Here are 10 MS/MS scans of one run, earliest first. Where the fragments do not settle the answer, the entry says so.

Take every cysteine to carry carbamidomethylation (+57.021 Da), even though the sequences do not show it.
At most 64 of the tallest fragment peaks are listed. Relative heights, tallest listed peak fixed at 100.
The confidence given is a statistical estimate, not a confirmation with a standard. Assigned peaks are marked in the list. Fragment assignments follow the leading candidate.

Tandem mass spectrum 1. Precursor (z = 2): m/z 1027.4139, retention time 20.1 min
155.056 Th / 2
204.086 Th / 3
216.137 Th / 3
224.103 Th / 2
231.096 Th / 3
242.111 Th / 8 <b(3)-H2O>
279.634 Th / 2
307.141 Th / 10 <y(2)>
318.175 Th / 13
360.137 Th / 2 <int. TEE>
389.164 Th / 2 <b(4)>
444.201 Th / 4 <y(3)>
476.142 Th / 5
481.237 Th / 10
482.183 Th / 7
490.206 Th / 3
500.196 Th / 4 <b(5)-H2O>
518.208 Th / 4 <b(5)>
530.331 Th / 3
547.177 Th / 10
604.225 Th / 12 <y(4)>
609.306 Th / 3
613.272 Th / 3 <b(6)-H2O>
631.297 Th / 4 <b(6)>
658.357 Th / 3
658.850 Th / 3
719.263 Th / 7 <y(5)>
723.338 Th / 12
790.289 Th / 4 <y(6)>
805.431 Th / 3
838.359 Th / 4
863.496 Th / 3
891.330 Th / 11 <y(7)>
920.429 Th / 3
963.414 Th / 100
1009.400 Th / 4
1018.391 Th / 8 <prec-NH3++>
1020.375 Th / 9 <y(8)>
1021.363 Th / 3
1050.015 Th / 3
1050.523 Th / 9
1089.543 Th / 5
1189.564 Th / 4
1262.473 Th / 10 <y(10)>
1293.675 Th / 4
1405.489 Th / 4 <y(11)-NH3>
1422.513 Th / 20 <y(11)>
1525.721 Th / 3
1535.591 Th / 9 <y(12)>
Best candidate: GTTEEICNQETADCHCK isolated at M+1
Estimated confidence: 0.99
Also possible: none

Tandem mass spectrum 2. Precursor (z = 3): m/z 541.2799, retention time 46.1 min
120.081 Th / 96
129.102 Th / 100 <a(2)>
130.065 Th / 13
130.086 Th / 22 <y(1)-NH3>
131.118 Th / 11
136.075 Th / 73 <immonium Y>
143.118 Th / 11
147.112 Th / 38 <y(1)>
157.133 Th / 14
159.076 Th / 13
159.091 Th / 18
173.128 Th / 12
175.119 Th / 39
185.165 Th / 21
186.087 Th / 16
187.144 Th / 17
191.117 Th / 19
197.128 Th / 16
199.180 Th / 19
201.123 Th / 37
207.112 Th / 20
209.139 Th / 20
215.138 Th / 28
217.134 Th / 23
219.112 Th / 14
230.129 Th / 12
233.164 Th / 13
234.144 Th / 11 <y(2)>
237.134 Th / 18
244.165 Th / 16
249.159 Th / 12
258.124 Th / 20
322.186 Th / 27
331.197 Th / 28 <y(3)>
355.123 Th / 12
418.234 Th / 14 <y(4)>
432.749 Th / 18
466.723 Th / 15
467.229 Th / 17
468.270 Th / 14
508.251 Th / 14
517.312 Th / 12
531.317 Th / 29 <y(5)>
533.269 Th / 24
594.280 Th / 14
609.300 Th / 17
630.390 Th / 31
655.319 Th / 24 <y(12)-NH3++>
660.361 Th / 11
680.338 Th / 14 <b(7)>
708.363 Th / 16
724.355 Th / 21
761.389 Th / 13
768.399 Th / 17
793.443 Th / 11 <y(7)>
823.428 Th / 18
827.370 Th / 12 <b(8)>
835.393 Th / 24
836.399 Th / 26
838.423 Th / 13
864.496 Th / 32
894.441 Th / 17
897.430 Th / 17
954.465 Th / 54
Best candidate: VGHGTLDM[Oxidation]YVLSPSK isolated at M+2
Estimated confidence: 0.99
Also possible: none

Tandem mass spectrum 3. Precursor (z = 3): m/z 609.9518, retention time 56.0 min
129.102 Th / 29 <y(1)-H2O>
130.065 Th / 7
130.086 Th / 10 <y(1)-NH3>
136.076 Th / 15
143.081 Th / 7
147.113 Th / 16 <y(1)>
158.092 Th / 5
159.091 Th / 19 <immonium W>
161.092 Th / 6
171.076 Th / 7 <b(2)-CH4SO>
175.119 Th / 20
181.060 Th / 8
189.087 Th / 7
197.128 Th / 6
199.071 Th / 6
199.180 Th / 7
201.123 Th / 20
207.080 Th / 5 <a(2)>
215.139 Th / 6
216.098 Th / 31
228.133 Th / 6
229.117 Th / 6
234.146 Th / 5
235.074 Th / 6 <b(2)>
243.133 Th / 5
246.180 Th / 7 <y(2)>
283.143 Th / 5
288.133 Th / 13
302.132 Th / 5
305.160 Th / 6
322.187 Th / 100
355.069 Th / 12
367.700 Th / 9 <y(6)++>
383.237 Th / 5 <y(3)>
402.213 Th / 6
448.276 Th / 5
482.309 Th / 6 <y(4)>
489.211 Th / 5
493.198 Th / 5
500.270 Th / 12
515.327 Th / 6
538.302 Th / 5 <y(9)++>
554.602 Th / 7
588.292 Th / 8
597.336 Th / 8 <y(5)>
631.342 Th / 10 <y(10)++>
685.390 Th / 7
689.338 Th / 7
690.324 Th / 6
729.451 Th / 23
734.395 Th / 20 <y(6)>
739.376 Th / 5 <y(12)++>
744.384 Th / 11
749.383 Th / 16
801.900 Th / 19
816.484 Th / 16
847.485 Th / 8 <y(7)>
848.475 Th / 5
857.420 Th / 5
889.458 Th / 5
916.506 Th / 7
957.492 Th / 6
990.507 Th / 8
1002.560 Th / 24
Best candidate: M[Oxidation]SDTDWDLIHDVHVK isolated at M+1
Estimated confidence: 0.99
Also possible: none

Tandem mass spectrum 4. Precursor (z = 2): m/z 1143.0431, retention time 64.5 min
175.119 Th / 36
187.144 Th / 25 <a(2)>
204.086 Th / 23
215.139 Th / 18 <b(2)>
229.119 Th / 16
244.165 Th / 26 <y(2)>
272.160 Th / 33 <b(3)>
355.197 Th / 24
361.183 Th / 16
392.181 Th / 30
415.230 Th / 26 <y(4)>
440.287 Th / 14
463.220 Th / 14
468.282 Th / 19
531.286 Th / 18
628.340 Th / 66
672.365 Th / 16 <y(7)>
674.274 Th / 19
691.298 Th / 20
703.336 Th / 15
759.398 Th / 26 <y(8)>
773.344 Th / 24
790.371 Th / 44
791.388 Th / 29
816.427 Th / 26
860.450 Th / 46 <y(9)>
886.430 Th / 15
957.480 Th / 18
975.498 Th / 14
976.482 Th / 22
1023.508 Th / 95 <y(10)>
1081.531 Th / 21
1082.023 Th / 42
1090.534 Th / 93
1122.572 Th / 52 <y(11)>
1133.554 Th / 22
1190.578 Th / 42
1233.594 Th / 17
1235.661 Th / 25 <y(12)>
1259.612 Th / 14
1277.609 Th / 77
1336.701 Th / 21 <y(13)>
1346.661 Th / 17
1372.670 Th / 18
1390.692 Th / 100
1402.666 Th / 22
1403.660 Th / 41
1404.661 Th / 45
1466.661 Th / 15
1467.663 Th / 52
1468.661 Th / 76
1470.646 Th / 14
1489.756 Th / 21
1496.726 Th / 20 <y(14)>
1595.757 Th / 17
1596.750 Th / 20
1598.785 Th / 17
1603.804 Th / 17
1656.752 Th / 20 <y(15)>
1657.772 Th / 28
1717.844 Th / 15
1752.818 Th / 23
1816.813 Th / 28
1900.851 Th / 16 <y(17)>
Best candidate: TIGIN[Deamidated]ECCTLVYTSGTVGNPK
Estimated confidence: 0.75
Also possible: TIGINECCTLVYTSGTVGNPK isolated at M+1 (prob. 0.15)

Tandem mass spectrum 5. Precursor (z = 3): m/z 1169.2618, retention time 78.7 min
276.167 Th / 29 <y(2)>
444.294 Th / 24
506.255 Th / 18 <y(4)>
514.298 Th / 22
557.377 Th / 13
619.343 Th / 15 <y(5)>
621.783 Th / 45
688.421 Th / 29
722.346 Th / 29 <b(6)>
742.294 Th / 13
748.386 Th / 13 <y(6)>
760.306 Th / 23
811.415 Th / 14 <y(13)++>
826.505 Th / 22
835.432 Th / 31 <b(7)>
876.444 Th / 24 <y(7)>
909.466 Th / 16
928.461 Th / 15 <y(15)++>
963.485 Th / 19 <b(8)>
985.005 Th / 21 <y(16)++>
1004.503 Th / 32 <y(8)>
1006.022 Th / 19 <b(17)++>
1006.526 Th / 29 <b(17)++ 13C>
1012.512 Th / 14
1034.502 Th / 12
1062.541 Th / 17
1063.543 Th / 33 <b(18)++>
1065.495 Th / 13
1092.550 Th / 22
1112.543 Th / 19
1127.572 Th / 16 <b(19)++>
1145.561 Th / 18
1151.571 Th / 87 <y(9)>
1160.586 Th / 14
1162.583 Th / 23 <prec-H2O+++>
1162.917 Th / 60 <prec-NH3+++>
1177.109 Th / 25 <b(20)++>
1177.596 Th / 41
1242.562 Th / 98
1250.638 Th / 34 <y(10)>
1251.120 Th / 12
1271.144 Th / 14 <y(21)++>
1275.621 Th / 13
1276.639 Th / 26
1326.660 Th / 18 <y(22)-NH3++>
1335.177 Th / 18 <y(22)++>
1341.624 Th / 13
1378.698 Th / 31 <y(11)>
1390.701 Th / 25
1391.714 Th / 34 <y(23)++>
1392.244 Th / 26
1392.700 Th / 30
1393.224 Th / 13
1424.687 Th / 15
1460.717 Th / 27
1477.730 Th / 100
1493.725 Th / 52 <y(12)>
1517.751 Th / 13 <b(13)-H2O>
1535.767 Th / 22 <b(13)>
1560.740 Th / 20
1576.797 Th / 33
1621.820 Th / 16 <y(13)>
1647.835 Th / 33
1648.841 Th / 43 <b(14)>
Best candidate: IDLENHIQSLKEDISFKDQVFQQELTETR isolated at M+2
Estimated confidence: 0.99
Also possible: none

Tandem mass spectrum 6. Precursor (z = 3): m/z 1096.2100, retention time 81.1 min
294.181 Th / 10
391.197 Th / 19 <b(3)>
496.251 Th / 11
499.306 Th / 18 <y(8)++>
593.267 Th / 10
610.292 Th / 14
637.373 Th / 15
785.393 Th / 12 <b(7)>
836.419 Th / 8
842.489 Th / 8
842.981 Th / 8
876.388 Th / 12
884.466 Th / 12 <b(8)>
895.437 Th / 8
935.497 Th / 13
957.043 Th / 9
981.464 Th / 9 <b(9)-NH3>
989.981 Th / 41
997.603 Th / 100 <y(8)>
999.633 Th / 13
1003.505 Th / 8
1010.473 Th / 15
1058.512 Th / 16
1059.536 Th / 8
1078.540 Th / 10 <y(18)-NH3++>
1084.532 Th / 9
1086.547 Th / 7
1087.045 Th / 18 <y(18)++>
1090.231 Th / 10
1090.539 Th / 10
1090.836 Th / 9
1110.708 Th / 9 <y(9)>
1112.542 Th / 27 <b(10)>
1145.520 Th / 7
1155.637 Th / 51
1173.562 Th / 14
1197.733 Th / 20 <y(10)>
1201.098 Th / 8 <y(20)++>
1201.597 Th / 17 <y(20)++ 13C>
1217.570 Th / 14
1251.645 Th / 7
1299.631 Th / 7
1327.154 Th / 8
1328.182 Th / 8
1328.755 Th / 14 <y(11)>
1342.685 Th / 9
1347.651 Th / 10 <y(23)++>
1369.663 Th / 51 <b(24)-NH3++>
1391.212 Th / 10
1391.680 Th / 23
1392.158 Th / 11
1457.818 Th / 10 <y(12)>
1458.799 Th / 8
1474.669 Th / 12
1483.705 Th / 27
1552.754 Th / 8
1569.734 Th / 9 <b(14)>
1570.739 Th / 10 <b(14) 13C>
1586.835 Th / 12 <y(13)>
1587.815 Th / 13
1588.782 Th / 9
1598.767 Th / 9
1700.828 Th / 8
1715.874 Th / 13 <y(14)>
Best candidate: LYNISGHVNNPCTVEEEMSIPLKELIER isolated at M+2
Estimated confidence: 0.65
Also possible: LYNISGHVN[Deamidated]NPCTVEEEMSIPLKELIER isolated at M+1 (prob. 0.10); LYNISGHVNN[Deamidated]PCTVEEEMSIPLKELIER isolated at M+1 (prob. 0.10)

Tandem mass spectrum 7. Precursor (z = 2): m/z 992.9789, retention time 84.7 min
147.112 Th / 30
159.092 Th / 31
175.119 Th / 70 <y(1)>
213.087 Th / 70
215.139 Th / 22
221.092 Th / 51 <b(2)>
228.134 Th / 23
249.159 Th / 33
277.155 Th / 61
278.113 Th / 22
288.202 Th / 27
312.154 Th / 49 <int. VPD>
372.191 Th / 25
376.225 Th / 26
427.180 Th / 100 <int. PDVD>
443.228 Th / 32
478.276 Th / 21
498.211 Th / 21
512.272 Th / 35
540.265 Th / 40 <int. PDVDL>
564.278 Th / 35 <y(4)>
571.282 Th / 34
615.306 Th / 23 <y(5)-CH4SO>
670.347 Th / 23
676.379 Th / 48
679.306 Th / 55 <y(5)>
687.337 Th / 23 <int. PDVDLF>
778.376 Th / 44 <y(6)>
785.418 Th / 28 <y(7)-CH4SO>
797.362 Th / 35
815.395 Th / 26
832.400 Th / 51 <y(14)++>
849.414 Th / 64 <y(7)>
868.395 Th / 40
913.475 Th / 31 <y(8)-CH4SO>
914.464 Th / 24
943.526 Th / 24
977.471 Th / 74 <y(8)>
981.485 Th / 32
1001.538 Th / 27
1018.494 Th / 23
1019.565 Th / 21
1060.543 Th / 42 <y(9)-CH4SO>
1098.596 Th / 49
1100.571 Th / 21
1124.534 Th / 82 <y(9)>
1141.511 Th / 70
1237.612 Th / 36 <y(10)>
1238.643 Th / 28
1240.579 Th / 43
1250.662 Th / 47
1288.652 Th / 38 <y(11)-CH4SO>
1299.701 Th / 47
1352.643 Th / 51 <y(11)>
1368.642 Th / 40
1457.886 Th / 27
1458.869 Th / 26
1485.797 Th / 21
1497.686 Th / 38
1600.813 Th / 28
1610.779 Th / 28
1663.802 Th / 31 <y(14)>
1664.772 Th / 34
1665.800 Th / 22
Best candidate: YGVPDVDLFQAVDLM[Oxidation]ER isolated at M+2
Estimated confidence: 0.99
Also possible: none

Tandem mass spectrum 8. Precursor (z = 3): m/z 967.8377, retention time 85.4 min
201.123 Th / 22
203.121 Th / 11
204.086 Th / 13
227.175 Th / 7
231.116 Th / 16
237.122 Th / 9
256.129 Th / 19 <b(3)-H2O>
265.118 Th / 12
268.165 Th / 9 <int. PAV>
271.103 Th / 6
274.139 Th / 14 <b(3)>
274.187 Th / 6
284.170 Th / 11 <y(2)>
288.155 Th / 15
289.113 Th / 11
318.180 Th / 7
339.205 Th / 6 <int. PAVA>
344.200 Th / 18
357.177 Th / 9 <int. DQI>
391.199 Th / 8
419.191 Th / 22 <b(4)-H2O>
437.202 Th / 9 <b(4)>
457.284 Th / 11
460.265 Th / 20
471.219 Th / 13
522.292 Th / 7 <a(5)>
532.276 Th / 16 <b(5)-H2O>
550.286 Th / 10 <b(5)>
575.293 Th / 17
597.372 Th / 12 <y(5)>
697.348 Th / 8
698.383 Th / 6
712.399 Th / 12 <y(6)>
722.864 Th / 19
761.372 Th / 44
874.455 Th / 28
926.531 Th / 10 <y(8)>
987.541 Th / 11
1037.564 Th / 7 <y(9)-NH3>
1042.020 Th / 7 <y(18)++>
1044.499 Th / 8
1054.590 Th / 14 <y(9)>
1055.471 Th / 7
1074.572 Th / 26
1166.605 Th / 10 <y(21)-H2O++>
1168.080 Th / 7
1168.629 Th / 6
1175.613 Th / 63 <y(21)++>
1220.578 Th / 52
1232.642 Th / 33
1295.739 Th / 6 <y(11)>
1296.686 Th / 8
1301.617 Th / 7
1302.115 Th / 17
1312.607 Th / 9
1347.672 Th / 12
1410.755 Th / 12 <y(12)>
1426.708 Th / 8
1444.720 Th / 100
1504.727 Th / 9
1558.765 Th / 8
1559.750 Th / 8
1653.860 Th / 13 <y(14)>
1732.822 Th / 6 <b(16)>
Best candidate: TATYLPAVATEQGWDQIQTIDSLLHK isolated at M+2
Estimated confidence: 0.99
Also possible: none

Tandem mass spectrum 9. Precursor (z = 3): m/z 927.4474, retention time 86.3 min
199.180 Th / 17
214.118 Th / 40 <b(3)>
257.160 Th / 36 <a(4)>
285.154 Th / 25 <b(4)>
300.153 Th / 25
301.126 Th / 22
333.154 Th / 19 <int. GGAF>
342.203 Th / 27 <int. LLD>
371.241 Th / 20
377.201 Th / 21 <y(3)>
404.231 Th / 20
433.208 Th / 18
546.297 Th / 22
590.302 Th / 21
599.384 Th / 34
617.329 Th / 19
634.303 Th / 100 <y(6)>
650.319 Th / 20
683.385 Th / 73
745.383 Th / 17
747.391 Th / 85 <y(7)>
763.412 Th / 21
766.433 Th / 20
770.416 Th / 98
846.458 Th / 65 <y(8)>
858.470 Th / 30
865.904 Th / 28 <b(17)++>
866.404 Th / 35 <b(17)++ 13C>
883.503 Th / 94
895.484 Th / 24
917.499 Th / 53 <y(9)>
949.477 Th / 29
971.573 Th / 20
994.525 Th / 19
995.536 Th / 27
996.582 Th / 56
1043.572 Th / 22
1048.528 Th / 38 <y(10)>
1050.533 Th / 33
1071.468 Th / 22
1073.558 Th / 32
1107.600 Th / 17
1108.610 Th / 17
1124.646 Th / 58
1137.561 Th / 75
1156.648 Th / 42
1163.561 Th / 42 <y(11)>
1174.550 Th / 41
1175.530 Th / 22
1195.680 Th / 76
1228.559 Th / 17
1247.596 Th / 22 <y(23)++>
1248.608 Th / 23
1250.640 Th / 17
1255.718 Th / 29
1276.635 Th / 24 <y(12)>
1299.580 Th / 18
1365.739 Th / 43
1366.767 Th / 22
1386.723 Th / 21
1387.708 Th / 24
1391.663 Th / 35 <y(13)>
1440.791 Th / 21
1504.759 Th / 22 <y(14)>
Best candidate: VGGAFGGEDAHYLLDLDMAVLGAETEK isolated at M+2
Estimated confidence: 0.90
Also possible: none

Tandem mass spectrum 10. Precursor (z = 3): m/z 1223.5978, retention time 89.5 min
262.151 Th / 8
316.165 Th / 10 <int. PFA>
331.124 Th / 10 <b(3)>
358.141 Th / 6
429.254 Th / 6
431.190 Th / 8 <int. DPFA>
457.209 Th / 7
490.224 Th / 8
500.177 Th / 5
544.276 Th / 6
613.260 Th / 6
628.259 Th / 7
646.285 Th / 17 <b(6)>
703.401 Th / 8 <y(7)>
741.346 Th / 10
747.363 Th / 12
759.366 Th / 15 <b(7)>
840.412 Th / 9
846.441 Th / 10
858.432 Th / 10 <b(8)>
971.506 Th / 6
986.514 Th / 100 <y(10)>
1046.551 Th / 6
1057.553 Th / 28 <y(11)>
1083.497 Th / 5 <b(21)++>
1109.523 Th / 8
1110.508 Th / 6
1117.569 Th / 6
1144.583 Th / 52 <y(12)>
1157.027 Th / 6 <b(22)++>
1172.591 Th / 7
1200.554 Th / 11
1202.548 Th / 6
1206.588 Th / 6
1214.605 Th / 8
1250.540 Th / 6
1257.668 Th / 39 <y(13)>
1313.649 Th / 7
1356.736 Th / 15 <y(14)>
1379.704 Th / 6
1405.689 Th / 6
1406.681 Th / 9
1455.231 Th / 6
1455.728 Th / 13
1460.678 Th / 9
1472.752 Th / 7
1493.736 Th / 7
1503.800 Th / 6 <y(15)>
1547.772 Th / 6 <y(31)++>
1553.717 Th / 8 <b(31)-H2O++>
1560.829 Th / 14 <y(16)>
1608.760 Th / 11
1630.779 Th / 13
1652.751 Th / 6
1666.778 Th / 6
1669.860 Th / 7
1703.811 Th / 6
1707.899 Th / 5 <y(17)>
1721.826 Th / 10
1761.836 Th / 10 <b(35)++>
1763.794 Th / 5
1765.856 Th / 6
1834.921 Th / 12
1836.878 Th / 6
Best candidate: SQDPFAIVSFN[Deamidated]ASHSDSGLFGFVLSAPGESAGELVK
Estimated confidence: 0.55
Also possible: SQDPFAIVSFNASHSDSGLFGFVLSAPGESAGELVK isolated at M+1 (prob. 0.05)

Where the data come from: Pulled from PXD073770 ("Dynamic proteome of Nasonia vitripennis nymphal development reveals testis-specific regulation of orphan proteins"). Taxon: Nasonia vitripennis. Proteolytic enzyme: trypsin. MS/MS acquired on Q Exactive HF.